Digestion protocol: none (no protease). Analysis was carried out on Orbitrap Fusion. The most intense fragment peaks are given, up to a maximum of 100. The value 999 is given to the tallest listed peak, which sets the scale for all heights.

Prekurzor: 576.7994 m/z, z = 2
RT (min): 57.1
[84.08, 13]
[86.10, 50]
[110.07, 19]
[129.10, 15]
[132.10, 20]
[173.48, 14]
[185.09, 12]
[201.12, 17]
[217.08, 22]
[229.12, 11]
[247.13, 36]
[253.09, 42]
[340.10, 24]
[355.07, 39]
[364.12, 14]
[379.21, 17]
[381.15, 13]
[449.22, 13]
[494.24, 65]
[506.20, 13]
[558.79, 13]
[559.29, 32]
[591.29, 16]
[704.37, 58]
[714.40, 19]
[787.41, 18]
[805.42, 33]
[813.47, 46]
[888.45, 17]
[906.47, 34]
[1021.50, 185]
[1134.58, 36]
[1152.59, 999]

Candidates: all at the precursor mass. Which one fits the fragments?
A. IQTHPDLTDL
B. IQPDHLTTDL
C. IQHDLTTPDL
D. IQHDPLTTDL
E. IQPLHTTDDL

D; IQHDPLTTDL. b and y ions with a match: 5 for A, 8 for B, 6 for C, 10 for D and 4 for E.

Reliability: very high
Fragment assignments: 132.10 is y1, 247.13 is y2, 449.22 is y4, 379.21 is b3, 494.24 is b4, 591.29 is b5, 704.37 is b6, 805.42 is b7, 906.47 is b8, 1021.50 is b9, 229.12 is y2-H2O, 787.41 is b7-H2O, 888.45 is b8-H2O, 1152.59 is precursor, 381.15 is QHD internal, 86.10 is immonium L/I, 110.07 is immonium H